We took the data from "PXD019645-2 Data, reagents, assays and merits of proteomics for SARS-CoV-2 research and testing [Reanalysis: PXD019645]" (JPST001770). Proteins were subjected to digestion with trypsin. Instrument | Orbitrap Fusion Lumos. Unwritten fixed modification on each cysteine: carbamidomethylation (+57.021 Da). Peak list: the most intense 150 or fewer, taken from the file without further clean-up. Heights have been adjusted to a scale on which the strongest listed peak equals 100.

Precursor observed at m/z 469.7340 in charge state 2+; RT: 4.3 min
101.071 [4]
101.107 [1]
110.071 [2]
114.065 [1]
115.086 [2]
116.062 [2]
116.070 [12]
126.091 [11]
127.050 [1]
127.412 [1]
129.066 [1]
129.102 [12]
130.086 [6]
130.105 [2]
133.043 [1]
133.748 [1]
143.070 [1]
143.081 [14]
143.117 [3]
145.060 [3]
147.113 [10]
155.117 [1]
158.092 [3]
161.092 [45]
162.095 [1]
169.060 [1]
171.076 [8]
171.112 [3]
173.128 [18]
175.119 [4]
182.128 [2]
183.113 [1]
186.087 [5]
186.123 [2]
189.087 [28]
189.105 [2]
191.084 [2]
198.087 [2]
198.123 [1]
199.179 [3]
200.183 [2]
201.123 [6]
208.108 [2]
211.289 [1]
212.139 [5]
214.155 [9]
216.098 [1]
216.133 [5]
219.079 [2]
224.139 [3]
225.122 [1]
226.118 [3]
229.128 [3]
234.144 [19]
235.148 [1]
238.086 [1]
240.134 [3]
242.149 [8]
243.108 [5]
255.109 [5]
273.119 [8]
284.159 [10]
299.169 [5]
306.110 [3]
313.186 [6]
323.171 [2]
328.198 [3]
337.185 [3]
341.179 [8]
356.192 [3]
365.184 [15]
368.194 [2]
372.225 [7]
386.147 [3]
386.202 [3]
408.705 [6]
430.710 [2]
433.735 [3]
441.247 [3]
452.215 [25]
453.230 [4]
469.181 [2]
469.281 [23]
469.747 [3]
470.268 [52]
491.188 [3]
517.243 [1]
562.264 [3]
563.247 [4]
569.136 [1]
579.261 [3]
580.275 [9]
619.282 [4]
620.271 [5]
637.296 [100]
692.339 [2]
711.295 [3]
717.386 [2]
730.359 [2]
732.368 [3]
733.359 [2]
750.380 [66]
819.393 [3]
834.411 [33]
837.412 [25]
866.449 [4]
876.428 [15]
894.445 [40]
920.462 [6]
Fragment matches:
  147.113 y_1
  234.144 y_2
  365.184 y_3
  452.215 y_4
  580.275 y_5
  637.296 y_6
  750.380 y_7
  837.412 y_8
  189.087 b_2
  129.102 y_1-H2O
  130.086 y_1-NH3
  216.133 y_2-H2O
  562.264 y_5-H2O
  563.247 y_5-NH3
  619.282 y_6-H2O
  620.271 y_6-NH3
  732.368 y_7-H2O
  733.359 y_7-NH3
  819.393 y_8-H2O
  171.076 b_2-H2O
  284.159 b_3-H2O
  341.179 b_4-H2O
  161.092 a_2
  143.117 int. LG-CO
  158.092 int. GQ-CO
  171.112 int. LG
  173.128 int. SL-CO
  183.113 int. SL-H2O
  186.087 int. GQ
  191.084 int. SM-CO
  198.087 int. QS-H2O
  201.123 int. SL
  216.098 int. QS
  219.079 int. SM
  255.109 int. GQS-H2O
  273.119 int. GQS
  299.169 int. LGQ
  306.110 int. SMS
  386.202 int. SLGQ
  101.071 immonium Q
  101.107 immonium K
  130.105 y_1-H2O M+1
  162.095 a_2 M+1
  235.148 y_2 M+1
Possible identities: {"TSLGQSMSK": "99%"}
Mods: none | Elemental formula: C37H67N11O15S | Explained intensity: 58% | Precursor neutral mass: 937.453 Da